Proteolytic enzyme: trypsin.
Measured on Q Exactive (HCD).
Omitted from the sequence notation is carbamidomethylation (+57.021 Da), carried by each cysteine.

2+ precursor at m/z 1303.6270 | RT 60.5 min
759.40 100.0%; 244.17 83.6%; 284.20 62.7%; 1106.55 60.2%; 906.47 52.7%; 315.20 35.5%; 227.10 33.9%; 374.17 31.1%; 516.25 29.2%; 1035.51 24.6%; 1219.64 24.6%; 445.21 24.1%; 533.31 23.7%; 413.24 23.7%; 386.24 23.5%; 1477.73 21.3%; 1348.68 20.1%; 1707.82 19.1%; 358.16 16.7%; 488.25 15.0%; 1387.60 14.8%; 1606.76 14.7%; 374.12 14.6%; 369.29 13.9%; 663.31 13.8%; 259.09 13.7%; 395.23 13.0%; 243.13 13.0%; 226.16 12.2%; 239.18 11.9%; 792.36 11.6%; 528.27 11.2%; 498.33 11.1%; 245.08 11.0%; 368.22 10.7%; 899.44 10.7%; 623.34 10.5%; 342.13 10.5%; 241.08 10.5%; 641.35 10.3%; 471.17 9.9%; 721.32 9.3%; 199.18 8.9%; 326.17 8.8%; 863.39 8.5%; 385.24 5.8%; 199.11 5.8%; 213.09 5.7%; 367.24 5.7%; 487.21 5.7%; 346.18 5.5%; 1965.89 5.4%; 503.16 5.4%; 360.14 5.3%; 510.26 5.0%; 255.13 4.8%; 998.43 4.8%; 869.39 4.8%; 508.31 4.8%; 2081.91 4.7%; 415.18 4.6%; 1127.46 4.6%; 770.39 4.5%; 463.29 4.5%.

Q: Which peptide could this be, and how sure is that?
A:
- LGLLEDEETEEEIAEFPEFAAPK (confidence 0.95)

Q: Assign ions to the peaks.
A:
244.17,y2
315.20,y3
386.24,y4
533.31,y5
759.40,y7
906.47,y8
1035.51,y9
1106.55,y10
1219.64,y11
1348.68,y12
1477.73,y13
1606.76,y14
1707.82,y15
1965.89,y17
284.20,b3
641.35,b6
770.39,b7
899.44,b8
1387.60,b12
226.16,y2-H2O
508.31,b5-H2O
623.34,b6-H2O
199.11,internal PE-CO
227.10,internal PE
241.08,internal EE-H2O
243.13,internal LE
245.08,internal ED
259.09,internal EE
342.13,internal EET-H2O
358.16,internal LED
360.14,internal EET
374.12,internal EDE
374.17,internal EFP
413.24,internal GLLE
445.21,internal AEFP
487.21,internal LEDE
503.16,internal EDEE
516.25,internal PEFAA